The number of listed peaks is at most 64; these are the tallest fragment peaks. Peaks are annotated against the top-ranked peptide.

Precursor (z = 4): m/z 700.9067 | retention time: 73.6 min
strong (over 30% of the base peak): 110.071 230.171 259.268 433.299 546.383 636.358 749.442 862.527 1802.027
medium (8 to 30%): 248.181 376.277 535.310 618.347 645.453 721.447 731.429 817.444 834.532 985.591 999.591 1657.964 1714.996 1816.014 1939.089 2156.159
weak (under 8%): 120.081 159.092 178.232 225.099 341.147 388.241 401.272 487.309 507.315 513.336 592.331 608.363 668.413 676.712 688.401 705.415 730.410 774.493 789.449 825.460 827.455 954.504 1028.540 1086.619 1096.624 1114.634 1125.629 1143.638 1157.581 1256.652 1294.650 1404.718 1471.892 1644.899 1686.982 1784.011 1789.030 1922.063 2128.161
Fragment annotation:
  749.442 b5
  636.358 b4
  1802.027 y12
  862.527 b6
  433.299 y2
  110.071 imm. H
  546.383 y3
  230.171 intact tag
  1714.996 y11
  985.591 y7
  1939.089 y13
  2156.159 b15
  721.447 a5
  535.310 b3
  1816.014 b12
  376.277 y1
  645.453 y4
  618.347 b4-H2O
  731.429 b5-H2O
  999.591 b7
  1657.964 y10
  834.532 a6
  688.401 internal SGWK[+229.1629]
  1471.892 y9
  2128.161 a15
  1086.619 b8
  225.099 internal HS
  730.410 internal GWK[+229.1629]E
  774.493 y5
  1686.982 b11
  1114.634 y8
  159.092 imm. W
  1922.063 y13-NH3
  1143.638 b9
  1125.629 b9-H2O
  608.363 a4
  507.315 a3
  120.081 imm. F
  1784.011 y12-H2O
  341.147 internal EPN
  388.241 b2
  487.309 internal K[+229.1629]E
  1096.624 y8-H2O
Ranking:
#1 [+229.1629]-TGFTLIHSGWK[+229.1629]EPNEVIGK[+229.1629] (99%)
Elemental formula: C121[13C]12H209N28[15N]3O34
Mass error: +3.0 ppm
Explained intensity: 78%
Bond coverage: 16 of 18
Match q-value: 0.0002
Protein: Uncharacterized protein YndB (yndB, O31806)
Protein's organism: Bacillus subtilis
Precursor neutral mass: 2799.598 Da
Order not fixed by the main ion series: T1-G2, P13-N14

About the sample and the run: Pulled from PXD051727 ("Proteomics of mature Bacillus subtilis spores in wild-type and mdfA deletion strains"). Species sampled: Bacillus subtilis PY79. Sample conditions: strain: PY79; material: mature spores; extract: high pH reversed-phase peptide fraction; fraction: 7. Digestion was done with trypsin. The measurements were made on Orbitrap Fusion.